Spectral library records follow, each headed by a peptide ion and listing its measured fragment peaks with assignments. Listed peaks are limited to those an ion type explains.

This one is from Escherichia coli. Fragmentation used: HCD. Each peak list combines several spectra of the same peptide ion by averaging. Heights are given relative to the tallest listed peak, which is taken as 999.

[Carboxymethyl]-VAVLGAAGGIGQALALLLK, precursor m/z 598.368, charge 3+
101.07 412 immonium Q
129.10 717 y1-H2O
130.09 525 a1
147.11 993 y1
186.09 870 int(AGG)
201.12 254 a2
228.13 220 int(GGI)
256.17 531 int(ALA)
257.12 675 int(GQA)
260.20 828 y2
270.18 600 int(VLG)
298.21 805 int(LAL)
328.19 353 b3
369.25 591 int(ALAL)
370.21 310 int(IGQA)
373.28 524 y3
384.23 229 int(QALA)
411.30 293 int(LALL)
480.28 247 b5-H2O
486.37 625 y4
557.40 999 y5
569.34 367 b6
670.49 669 y6
741.52 890 y7
754.42 305 b9
926.61 700 y9
Confidence: 99%

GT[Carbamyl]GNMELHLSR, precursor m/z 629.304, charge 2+
104.05 101 immonium M
110.07 200 immonium H
144.08 117 int(GN-CO)
172.07 295 int(GN)
174.09 88 a2
175.12 442 y1
184.07 160 b2-H2O
202.08 140 b2
241.09 276 b3-H2O
262.15 658 y2
356.12 109 b4-NH3
373.15 220 b4
375.24 656 y3
443.23 195 y7^2+
504.19 195 b5
512.29 999 y4
520.25 113 y9-NH3^2+
528.77 279 y9^2+
620.79 147 prec-NH3^2+
625.38 879 y5
736.41 85 y6-H2O
754.42 908 y6
883.38 76 b8
885.46 592 y7
982.48 77 y8-NH3
999.51 270 y8
1039.50 143 y9-NH3
1056.52 379 y9
Confidence: 99%

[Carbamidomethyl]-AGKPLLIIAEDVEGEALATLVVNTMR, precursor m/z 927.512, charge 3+
102.06 97 immonium E
175.12 284 y1
183.15 56 int(PL-CO)
185.13 157 int(IA)
186.09 64 b2
187.07 145 int(EG)
201.09 149 int(AE)
211.14 116 int(PL)
229.12 67 int(VE)
298.10 63 int(AED-H2O)
306.16 117 y2
314.18 123 b3
316.11 378 int(AED)
324.23 84 int(PLL)
344.15 108 int(EDV)
407.21 104 y3
429.20 148 int(IAED)
432.29 195 b8^2+
437.32 54 int(PLLI)
467.81 60 b9^2+
504.22 54 y4-NH3
521.25 481 y4
550.39 100 int(PLLII)
589.84 602 b11^2+
620.32 616 y5
637.40 216 b6
639.38 112 b12^2+
703.90 219 b13^2+
719.39 909 y6
732.41 64 b14^2+
732.91 108 b14^2+ M+1
750.50 578 b7
796.93 174 b15^2+
797.43 224 b15^2+ M+1
832.47 661 y7
863.57 398 b8
933.52 900 y8
986.54 107 y9-H2O
1004.55 999 y9
1063.65 123 b10
1117.64 365 y10
1178.69 253 b11
1188.68 328 y11
1277.75 207 b12
1374.75 283 y13
1406.79 156 b13
Confidence: 95%

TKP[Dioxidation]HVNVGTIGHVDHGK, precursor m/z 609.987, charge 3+
129.10 999 y1-H2O
130.09 235 y1-NH3
147.11 317 y1
186.12 67 y2-H2O
204.13 123 y2
212.14 74 b2-H2O
230.15 195 b2
341.19 141 y3
375.19 46 y7^2+
456.22 62 y4
533.61 39 y15^3+
555.29 66 y5
735.39 55 y14^2+
749.37 124 y7
1020.52 72 y10
Confidence: 99%

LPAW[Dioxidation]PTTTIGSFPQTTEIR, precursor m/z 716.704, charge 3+
101.07 84 immonium Q
102.05 75 immonium E
120.08 999 immonium F
141.10 73 int(PA-CO)
143.12 81 int(IG-CO)
158.09 78 y1-NH3
159.09 68 immonium W
169.10 64 int(PA)
171.11 75 int(IG)
175.12 406 y1
183.15 140 a2
187.14 96 int(TI-CO)
197.13 104 int(TI-H2O)
198.12 80 int(PQ-CO)
199.11 61 int(PT)
211.14 166 b2
215.14 153 int(TI)
226.12 195 int(PQ)
243.13 62 int(EI)
288.20 206 y2
414.21 64 y7-NH3^2+
422.73 173 y7^2+
500.25 160 b4
518.29 66 y4
619.34 299 y5
730.38 105 y6-NH3
747.40 209 y6
781.39 77 b7-H2O
826.44 63 y7-H2O
844.45 866 y7
882.44 146 b8-H2O
900.45 111 b8
991.51 83 y8
1135.58 154 y10
Confidence: 99%